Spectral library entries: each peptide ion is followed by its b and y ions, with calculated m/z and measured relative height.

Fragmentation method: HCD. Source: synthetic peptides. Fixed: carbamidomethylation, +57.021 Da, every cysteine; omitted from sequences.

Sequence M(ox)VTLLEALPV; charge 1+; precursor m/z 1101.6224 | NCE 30
<pre>
215.139; 529 (y2)
247.111; 629 (b2)
328.223; 340 (y3)
348.159; 549 (b3)
461.243; 539 (b4)
528.303; 300 (y5)
574.327; 370 (b5)
703.370; 500 (b6)
774.407; 999 (b7)
</pre>

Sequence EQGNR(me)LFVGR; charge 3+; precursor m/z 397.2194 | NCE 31
<pre>
175.119; 130 (y1)
232.140; 150 (y2)
331.209; 330 (y3)
381.243; 80 (y6++)
438.264; 80 (y7++)
466.775; 999 (y8++)
478.277; 300 (y4)
530.804; 90 (y9++)
591.361; 110 (y5)
</pre>

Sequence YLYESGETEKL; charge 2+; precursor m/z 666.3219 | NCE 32
<pre>
132.102; 30 (y1)
260.197; 120 (y2)
277.155; 460 (b2)
389.239; 40 (y3)
440.218; 60 (b3)
490.287; 70 (y4)
676.351; 100 (y6)
763.383; 360 (y7)
892.426; 340 (y8)
1055.489; 999 (y9)
1168.573; 120 (y10)
</pre>

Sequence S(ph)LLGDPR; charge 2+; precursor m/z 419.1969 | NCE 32
<pre>
175.119; 70 (y1)
272.172; 999 (y2)
279.156; 10 (y5++)
281.090; 20 (b2)
394.174; 10 (b3)
444.220; 70 (y4)
557.304; 110 (y5)
670.388; 10 (y6)
</pre>

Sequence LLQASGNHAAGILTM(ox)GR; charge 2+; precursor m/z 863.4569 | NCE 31
<pre>
175.119; 166 (y1)
227.175; 444 (b2)
232.140; 222 (y2)
355.234; 833 (b3)
379.176; 111 (y3)
426.271; 278 (b4)
480.223; 333 (y4)
513.303; 111 (b5)
521.777; 166 (y10++)
578.798; 55 (y11++)
593.308; 555 (y5)
607.309; 166 (y12++)
650.825; 500 (y13++)
684.367; 111 (b7)
686.344; 611 (y14++)
706.392; 111 (y6)
750.373; 666 (y15++)
763.413; 721 (y7)
776.401; 111 (b16++)
806.915; 389 (y16++)
821.426; 611 (b8)
834.450; 999 (y8)
892.464; 611 (b9)
905.487; 888 (y9)
963.501; 389 (b10)
1020.522; 278 (b11)
1042.546; 444 (y10)
1133.606; 444 (b12)
1156.589; 166 (y11)
1213.611; 389 (y12)
1246.690; 222 (b13)
1300.643; 500 (y13)
1371.680; 389 (y14)
1499.738; 111 (y15)
</pre>

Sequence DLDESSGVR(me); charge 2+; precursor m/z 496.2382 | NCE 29
<pre>
189.135; 80 (y1)
229.118; 260 (b2)
344.145; 140 (b3)
345.224; 70 (y3)
432.257; 160 (y4)
519.289; 450 (y5)
648.331; 340 (y6)
763.358; 999 (y7)
</pre>